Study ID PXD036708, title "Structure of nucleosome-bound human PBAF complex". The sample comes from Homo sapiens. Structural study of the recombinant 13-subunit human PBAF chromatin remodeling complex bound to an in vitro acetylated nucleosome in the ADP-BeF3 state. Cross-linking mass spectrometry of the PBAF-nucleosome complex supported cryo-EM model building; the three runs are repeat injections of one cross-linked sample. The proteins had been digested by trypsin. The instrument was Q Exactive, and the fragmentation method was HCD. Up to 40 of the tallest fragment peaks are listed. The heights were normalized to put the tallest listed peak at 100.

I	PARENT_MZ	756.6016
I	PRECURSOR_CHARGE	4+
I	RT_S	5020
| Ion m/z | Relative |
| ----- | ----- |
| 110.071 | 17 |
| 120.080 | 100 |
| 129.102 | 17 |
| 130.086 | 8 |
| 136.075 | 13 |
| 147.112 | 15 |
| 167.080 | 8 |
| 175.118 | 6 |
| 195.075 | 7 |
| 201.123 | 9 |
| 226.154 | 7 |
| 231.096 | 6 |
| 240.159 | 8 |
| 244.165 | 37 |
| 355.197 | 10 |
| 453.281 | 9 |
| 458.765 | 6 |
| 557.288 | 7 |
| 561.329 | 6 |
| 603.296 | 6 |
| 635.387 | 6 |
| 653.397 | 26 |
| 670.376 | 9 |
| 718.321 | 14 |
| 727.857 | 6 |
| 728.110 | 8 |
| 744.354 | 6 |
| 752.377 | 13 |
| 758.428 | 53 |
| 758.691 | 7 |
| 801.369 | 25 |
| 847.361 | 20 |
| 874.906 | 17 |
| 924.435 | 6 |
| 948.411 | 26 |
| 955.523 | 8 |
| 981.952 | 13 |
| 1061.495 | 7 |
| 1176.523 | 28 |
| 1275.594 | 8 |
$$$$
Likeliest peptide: KAM[Oxidation]GISIPSPVM[Oxidation]ENNFVDLTEDTEEPK - 0.90
Mods: oxidation on M3 and oxidation on M12; Chemical formula: C129H207N31O48S2; Calculated mass: 3022.4151 Da; Share of listed intensity explained: 59%; From protein: Bromodomain-containing protein 7 (BRD7, Q9NPI1); Location: 613-639; Taxon: Homo sapiens
Fragment assignments: 120.080 is immonium F; 129.102 is y1-H2O; 130.086 is y1-NH3; 147.112 is y1; 201.123 is int IS; 226.154 is y2-H2O; 231.096 is int TE; 244.165 is y2; 355.197 is y3-H2O; 453.281 is b5-CH4SO; 603.296 is y5; 653.397 is b7-CH4SO; 718.321 is y6; 744.354 is b14 2+; 847.361 is y7; 948.411 is y8; 1061.495 is y9; 1176.523 is y10; 1275.594 is y11